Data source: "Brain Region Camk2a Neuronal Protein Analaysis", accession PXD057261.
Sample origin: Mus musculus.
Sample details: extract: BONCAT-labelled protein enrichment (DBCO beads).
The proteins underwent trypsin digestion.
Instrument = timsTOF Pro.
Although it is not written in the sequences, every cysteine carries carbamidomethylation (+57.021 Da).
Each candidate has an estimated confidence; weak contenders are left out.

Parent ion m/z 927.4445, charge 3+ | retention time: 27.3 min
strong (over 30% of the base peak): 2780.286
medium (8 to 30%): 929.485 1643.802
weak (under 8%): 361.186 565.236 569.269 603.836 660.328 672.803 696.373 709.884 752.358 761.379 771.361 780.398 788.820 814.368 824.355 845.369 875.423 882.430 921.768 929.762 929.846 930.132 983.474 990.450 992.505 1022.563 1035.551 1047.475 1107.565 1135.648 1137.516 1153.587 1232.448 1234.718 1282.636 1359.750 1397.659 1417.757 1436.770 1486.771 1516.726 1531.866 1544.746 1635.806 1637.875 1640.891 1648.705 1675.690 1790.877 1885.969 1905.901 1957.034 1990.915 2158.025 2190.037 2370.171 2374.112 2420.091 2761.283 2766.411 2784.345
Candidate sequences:
* AQALDRDGNLVEDFVFDGGTGEIADR, 90%
PTMs: none
Mass error: +2.4 ppm
Backbone bonds with an ion: 10 of 25
Organism: Mus musculus
Observed mass: 2779.312 Da
Stretches of unproven order: A1-V11, G21-I23, A24-R26
Peak labels: 361.186 y3, 660.328 y6, 761.379 y7, 875.423 y9, 990.450 y10, 1137.516 y11, 569.269 y11(2+), 814.368 y15(2+), 1153.587 b11, 1282.636 b12, 1397.659 b13, 1544.746 b14, 1643.802 b15, 1790.877 b16, 1905.901 b17, 752.358 b7-H2O, 921.768 p-NH3(3+)